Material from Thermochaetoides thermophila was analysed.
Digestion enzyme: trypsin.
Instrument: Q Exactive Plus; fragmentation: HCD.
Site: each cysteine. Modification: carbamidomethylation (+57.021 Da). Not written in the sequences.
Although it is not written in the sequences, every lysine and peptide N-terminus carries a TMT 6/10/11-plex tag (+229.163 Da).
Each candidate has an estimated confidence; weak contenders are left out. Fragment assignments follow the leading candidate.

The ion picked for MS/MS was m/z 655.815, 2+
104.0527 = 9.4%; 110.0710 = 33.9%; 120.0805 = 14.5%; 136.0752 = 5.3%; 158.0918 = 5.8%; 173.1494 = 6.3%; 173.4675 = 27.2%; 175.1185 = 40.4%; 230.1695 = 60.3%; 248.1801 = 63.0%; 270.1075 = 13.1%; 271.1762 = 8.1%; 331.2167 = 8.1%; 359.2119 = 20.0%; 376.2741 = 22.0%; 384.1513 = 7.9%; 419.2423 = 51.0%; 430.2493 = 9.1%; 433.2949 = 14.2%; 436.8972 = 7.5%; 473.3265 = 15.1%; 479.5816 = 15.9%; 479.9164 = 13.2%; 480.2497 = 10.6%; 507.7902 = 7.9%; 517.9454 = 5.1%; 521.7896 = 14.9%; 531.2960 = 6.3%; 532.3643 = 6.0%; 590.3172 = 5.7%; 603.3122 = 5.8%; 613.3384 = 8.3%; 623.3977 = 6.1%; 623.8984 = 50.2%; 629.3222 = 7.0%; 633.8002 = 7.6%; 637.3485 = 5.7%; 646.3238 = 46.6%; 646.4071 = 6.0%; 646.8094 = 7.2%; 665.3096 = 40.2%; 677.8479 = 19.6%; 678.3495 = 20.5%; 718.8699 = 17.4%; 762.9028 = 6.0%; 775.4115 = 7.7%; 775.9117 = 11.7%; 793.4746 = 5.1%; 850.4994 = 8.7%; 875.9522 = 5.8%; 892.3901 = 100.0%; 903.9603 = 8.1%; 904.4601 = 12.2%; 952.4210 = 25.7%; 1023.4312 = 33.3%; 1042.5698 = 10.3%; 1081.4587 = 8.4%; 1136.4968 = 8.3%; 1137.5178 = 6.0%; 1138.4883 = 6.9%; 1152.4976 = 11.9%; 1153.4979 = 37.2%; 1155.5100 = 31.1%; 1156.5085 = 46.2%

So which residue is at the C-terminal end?
Arginine (R)

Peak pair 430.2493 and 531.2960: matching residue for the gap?
They sit 101.0467 apart, and that matches threonine (T) (residue mass 101.0477).

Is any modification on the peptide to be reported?
None to report.

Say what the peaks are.
175.1185 y1 +R, 419.2423 y3 +ML, 665.3096 y5 +MD, 952.4210 y8 +ATD, 359.2119 b1 +E, 430.2493 b2 +A, 531.2960 b3 +T, 646.3238 b4 +D, 892.3901 b6 +MD, 1023.4312 b7 +M, 158.0918 y1-NH3, 271.1762 y2-NH3, 331.2167 a1, 646.8094 parent-H2O^2, 104.0527 immonium M, 230.1695 cleaved tag

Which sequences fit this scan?
EATDMDMLR
Assignment confidence: 99%
Alternatives: none

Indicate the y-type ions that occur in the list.
y1, y3, y5 and y8.